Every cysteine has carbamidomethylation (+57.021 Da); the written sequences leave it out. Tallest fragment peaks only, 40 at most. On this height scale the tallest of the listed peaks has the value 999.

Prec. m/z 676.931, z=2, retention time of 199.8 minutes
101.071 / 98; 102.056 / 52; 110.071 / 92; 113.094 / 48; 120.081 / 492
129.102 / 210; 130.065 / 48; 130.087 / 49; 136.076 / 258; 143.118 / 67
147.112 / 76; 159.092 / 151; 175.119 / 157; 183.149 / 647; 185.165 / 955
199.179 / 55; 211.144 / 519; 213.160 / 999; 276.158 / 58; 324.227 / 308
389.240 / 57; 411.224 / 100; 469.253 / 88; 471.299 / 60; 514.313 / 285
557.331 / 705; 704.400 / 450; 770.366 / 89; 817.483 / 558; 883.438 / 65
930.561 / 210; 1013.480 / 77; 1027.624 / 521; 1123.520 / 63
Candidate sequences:
1. VILPIIFPALEK: 0.99
Modifications: none; Explained intensity: 84%; Protein: Serine/threonine protein phosphatase 2A regulatory subunit (SHCRBa_109_M04_F_40, A0A059Q1C4); Residues: 424-435; Order not fixed by the main ion series: V1-I2, P8-A9
Peak annotations: y1 147.112, y2 276.158, y3 389.240, y5 557.331, y6 704.400, y7 817.483, y8 930.561, y9 1027.624, y9^2 514.313, b2 213.160, y1-18 129.102, y1-17 130.087, a2 185.165, internal-LP-28 183.149, internal-LP 211.144, internal-ILP 324.227, internal-PALE 411.224, internal-PIIF 471.299, E immonium 102.056, F immonium 120.081

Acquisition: Cleaved with trypsin. These spectra were measured on Q Exactive.